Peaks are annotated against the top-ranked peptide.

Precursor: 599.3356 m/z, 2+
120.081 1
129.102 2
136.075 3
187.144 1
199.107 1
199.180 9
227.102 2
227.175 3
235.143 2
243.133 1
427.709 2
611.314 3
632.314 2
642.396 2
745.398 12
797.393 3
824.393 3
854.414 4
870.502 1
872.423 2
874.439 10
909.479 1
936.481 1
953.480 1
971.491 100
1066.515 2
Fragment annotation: y5 at 632.314, y6 +L at 745.398, y7 +E at 874.439, y8 +P at 971.491, b2 +LL at 227.175, y8-H2O at 953.480, a2 at 199.180, PE-CO internal at 199.107, PE internal at 227.102, EL internal at 243.133, PELRD internal at 611.314, PELRDW internal at 797.393
Putative peptide: LLPELRDWGV
Assignment confidence: 0.90
Monoisotopic mass: 1196.6554 Da
Backbone bonds with an ion: 4 of 9
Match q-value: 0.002
Protein match: tRNA-dihydrouridine(47) synthase [NAD(P)(+)]-like (DUS3L, Q96G46)
Protein positions: 450-459
Measured neutral mass: 1196.657 Da
Residues the ladder does not order: R6-V10

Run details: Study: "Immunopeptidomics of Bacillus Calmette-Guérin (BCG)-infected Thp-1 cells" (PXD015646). Experimental condition: organism: Homo sapiens infected with Mycobacterium bovis BCG; strain: THP-1; material: macrophage-like cells (PMA-differentiated); treatment: infection with BCG-GFP; extract: HLA class I-bound peptides (W6/32 immunoprecipitation); fraction: pooled even HPLC fractions. No protease digestion was performed before the peptides were measured. Note that the instrument was Orbitrap Fusion Lumos.